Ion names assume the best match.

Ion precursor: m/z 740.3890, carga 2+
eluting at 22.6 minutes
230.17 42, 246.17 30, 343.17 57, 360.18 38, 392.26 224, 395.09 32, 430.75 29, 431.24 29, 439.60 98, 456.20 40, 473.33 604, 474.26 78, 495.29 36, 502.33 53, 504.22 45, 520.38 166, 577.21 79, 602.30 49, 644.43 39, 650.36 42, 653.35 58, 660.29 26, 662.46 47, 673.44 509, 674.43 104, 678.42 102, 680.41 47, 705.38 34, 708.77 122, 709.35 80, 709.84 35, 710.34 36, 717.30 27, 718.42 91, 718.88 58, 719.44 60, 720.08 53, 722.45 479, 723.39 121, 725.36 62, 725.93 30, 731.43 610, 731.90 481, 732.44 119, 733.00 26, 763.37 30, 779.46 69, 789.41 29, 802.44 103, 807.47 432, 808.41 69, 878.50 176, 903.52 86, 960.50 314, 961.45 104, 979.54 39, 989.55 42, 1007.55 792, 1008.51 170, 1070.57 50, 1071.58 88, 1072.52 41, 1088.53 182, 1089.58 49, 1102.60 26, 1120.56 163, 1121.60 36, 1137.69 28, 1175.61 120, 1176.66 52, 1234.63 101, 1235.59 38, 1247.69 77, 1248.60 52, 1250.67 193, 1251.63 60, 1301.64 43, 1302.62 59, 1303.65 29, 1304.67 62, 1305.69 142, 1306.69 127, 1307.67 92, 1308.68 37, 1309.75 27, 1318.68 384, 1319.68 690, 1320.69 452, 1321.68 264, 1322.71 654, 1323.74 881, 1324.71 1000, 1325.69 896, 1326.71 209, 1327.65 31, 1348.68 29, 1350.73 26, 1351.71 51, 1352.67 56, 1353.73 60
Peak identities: y2 +AR (246.17), y3 +N (360.18), y4 +L (473.33), y5 +E (602.30), y6 +A (673.44), y7 +E (802.44), y8 +T (903.52), y9 +G (960.50), y10 +Q (1088.53), b1 +[TMTpro]-S (392.26), b2 +Q (520.38), b4 +GT (678.42), b5 +E (807.47), b6 +A (878.50), b7 +E (1007.55), b8 +L (1120.56), b9 +N (1234.63), b10 +A (1305.69), y3-NH3 (343.17), y4-NH3 (456.20), y10-H2O (1070.57), y10-NH3 (1071.58), b2-H2O (502.33), b5-H2O (789.41), b7-H2O (989.55), b8-H2O (1102.60), a4 (650.36), a5 (779.46), a7 (979.54), precursor-H2O++ (731.43), y4 13C (474.26), y6 13C (674.43), b5 13C (808.41), y9 13C (961.45), b7 13C (1008.51), y10-NH3 13C (1072.52), y10 13C (1089.58), b8 13C (1121.60), b9 13C (1235.59), b10 13C (1306.69)
ID: [TMTpro]-SQGTEAELNAR [99%]
Molecular formula: C54[13C]7H103N17[15N]2O23 | Intensity explained: 40% | Bonds covered: 10 of 10 | Source protein: Ankyrin repeat and LEM domain-containing protein 1 (ANKLE1, Q8NAG6) | Position in protein: 264-274 | Species: Homo sapiens | Neutral mass: 1478.763 Da

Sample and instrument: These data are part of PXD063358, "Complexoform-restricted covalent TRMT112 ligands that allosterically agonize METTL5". The sample material stems from Homo sapiens. Ramos cells treated with competitors (50 µM, 3 h) then alkyne probes (10 µM, 1 h); lysate click-conjugated to biotin-azide, streptavidin-enriched, on-bead trypsin digest, TMT labelled, fractionated; C18 nanoLC, Orbitrap MS3-based TMT quantification. The sample: strain: Ramos; material: cells; extract: streptavidin enrichment of probe-labelled proteins (protein-directed ABPP); method: TMT multiplex, MS3, Orbitrap; multiplexed conditions: DMSO or competitors FWG-1A, FWG-1B, FWG-2A, FWG-2B (50 µM, 3 h) followed by alkyne probes FWG-3A, FWG-3B, FWG-4A, FWG-4B (10 µM, 1 h); fraction: 03. The peptides come from proteins digested with trypsin. Fragmentation | CID. Fragment masses are of low resolution, good to about 0.5 m/z.